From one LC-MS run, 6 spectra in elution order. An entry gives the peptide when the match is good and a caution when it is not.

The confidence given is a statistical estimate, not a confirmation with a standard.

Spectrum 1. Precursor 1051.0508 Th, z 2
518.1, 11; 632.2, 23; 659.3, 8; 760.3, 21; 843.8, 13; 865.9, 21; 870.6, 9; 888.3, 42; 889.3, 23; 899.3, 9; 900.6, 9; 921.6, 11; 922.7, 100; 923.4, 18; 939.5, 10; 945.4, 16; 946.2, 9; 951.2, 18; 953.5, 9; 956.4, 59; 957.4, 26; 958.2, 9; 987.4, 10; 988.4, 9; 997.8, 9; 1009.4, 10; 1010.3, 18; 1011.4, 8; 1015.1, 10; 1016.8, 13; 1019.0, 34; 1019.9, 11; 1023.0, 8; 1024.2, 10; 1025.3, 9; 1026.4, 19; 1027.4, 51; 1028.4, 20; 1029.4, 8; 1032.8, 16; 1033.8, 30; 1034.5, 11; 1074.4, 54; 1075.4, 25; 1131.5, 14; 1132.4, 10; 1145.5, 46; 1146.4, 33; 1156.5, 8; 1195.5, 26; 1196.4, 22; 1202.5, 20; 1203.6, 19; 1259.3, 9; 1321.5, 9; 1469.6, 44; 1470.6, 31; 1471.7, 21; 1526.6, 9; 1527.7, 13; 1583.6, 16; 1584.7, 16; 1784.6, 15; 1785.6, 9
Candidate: [+57.0215]-TVLM[+15.9949]NPNIASVQTNEVGLK
Match confidence: 0.70
Peak annotations: y6 659.3, y7 760.3, y8 888.3, y9 987.4, y10 1074.4, y11 1145.5, y14 1469.6, y15 1583.6, y16^2 865.9, y17^2 922.7, b4 518.1, b5 632.2, b8 956.4, b9 1027.4, b16 1784.6, b8-NH3 939.5, b9-H2O 1009.4, b9-NH3 1010.3, b11-H2O 1195.5, y8 iso1 889.3, b8 iso1 957.4, b9-NH3 iso1 1011.4, b9 iso1 1028.4, y10 iso1 1075.4, y11 iso1 1146.4, y14 iso1 1470.6, y15 iso1 1584.7, b16 iso1 1785.6

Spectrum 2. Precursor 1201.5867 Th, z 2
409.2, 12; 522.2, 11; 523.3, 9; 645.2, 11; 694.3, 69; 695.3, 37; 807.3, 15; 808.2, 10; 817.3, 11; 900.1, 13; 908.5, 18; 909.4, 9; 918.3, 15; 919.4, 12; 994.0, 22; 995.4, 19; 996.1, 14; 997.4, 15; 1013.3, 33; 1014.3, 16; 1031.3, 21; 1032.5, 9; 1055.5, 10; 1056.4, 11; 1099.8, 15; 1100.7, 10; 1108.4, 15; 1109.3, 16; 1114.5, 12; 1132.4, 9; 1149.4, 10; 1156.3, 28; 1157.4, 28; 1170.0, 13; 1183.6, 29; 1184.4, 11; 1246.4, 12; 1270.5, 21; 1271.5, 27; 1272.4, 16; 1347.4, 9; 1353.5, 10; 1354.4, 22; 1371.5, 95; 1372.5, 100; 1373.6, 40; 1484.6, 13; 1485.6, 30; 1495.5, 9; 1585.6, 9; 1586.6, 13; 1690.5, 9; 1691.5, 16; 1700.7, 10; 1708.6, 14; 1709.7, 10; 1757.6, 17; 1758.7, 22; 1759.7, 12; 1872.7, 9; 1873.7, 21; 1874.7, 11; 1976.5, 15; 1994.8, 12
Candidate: SVTELN[+0.9840]GDTITNTM[+15.9949]TLGDIVYK
Match confidence: 0.95
Residues whose order the peaks leave open: S1-V2, T3-L5, G17-D18, V20-K22
Peak annotations: y3 409.2, y4 522.2, y6 694.3, y7 807.3, y8 908.5, y9 1055.5, y10 1156.3, y11 1270.5, y12 1371.5, y13 1484.6, y14 1585.6, y15 1700.7, y16 1757.6, y17 1872.7, y20^2 1108.4, b6 645.2, b8 817.3, b9 918.3, b10 1031.3, b11 1132.4, b12 1246.4, b13 1347.4, b16 1708.6, y12-H2O 1353.5, y12-NH3 1354.4, b9-H2O 900.1, b10-H2O 1013.3, b11-H2O 1114.5, b16-H2O 1690.5, b16-NH3 1691.5, y6 iso1 695.3, y7 iso1 808.2, y8 iso1 909.4, b10 iso1 1032.5, y12 iso1 1372.5, b16 iso1 1709.7, y16 iso1 1758.7

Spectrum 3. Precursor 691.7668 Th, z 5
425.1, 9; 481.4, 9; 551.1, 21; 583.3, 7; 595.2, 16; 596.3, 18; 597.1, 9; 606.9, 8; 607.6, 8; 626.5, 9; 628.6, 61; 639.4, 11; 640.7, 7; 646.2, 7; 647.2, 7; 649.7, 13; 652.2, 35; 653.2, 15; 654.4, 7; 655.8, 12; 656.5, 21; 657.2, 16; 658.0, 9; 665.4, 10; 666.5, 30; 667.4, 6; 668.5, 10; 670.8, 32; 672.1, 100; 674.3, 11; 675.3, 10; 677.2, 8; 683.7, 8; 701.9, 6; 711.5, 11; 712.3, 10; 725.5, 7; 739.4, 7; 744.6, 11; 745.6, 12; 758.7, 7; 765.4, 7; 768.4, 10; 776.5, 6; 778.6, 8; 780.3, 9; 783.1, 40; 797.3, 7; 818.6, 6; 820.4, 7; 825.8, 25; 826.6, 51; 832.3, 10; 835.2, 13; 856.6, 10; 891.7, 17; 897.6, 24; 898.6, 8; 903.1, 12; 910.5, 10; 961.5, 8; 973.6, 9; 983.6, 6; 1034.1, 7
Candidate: [+57.0215]-KRPIHLSFDVDGLDPAFTPATGTPVLGGLSYR
Match confidence: 0.45
Runners-up: KRPIH[+57.0215]LSFDVDGLDPAFTPATGTPVLGGLSYR (0.15); KRPIHLSFDVD[+57.0215]GLDPAFTPATGTPVLGGLSYR (0.05)
Localization is not certain.
Peak annotations, assuming the first: y3 425.1, y5 595.2, y6 652.2, y7 765.4, y9 961.5, y9^2 481.4, y15^2 745.6, y18^2 903.1, b17^2 983.6, y6 iso1 653.2

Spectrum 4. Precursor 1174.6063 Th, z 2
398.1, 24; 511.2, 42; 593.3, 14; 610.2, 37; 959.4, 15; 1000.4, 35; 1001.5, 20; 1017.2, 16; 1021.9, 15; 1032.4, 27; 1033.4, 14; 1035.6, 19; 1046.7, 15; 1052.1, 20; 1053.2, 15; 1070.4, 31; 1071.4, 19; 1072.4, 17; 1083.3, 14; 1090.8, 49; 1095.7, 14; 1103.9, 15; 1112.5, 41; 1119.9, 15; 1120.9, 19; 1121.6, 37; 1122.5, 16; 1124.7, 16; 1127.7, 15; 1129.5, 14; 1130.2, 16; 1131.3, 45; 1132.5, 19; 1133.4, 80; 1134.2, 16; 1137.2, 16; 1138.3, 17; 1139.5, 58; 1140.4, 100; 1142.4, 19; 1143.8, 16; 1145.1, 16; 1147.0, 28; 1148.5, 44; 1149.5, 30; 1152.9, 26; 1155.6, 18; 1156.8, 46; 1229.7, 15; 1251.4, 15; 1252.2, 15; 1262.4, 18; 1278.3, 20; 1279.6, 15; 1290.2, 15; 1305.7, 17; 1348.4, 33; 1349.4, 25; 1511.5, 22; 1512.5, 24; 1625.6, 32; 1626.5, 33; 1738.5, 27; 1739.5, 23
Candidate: [+57.0215]-VAGLLVLNYSNDYNHWLATK
Match confidence: 0.30
Peak annotations: y11 1348.4, y12 1511.5, y13 1625.6, b4 398.1, b5 511.2, b6 610.2, b9 1000.4, y9-H2O 1129.5, y18-H2O^2 1052.1, b10-NH3 1070.4, y8 or y17^2 1032.4, b9 iso1 1001.5, b10-NH3 iso1 1071.4, y11 iso1 1349.4, y12 iso1 1512.5, y13 iso1 1626.5

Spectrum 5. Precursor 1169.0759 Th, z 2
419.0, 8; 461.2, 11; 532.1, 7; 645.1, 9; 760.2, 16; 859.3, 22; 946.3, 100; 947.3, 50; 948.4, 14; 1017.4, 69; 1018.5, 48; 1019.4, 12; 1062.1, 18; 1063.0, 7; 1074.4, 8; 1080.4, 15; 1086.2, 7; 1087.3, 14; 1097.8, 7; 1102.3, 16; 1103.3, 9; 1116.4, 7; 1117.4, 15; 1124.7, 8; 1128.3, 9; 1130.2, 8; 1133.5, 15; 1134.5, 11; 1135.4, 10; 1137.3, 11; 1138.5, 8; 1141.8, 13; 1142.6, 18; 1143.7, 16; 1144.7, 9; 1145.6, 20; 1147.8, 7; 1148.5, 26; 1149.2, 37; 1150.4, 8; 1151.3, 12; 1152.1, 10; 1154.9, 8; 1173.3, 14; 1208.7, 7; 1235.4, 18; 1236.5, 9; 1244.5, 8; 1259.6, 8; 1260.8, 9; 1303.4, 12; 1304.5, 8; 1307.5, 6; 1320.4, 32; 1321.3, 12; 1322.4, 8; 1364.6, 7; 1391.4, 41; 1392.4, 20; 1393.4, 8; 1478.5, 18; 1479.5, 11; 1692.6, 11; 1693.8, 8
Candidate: [+57.0215]-DMDLIDVNEAFAPQFLSVQK
Match confidence: 0.70
Peak annotations: y4 461.2, y8 946.3, y9 1017.4, y11 1235.4, y12 1364.6, y13 1478.5, y15 1692.6, b3 419.0, b4 532.1, b5 645.1, b6 760.2, b7 859.3, b9 1102.3, b10 1173.3, b11 1320.4, b12 1391.4, b11-NH3 1303.4, y8 iso1 947.3, y9 iso1 1018.5, b9 iso1 1103.3, y11 iso1 1236.5, b11-NH3 iso1 1304.5, b11 iso1 1321.3, b12 iso1 1392.4, y13 iso1 1479.5, y15 iso1 1693.8

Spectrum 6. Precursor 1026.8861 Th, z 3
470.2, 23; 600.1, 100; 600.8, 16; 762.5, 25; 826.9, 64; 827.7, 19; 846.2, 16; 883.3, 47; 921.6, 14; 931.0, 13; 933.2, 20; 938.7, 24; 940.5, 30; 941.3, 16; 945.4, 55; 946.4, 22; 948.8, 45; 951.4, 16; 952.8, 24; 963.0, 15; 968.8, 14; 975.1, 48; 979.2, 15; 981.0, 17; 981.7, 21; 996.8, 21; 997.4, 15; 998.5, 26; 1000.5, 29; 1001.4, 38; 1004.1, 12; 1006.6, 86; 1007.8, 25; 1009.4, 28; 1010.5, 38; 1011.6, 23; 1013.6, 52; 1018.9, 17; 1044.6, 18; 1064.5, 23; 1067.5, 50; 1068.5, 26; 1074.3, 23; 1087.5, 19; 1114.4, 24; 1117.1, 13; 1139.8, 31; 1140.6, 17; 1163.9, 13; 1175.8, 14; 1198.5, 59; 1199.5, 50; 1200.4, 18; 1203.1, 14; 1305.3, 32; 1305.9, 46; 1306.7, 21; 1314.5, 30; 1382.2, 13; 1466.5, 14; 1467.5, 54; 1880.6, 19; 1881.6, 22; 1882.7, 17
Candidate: ADIALVELLYH[+57.0215]VEELDPGVVDNFPLLK
Match confidence: 0.20
Runners-up: ADIALVELLYHVE[+57.0215]ELDPGVVDNFPLLK (0.05); [+57.0215]-ADIALVELLYHVEELDPGVVDNFPLLK (0.05)
Localization is not certain.
Peak annotations, assuming the first: y4 470.2, y7 846.2, y8 945.4, y9 1044.6, y11 1198.5, y11^2 600.1, b9 938.7, b13^2 762.5, b14^2 826.9, b15^2 883.3, b19^2 1067.5, b20^2 1117.1, b23^2 1305.3, y8 iso1 946.4, y11 iso1 1199.5

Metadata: Recorded for this sample: material: liver. The enzyme used for digestion was trypsin. Fragmentation method: CID. Fragment m/z values are accurate only to about 0.5.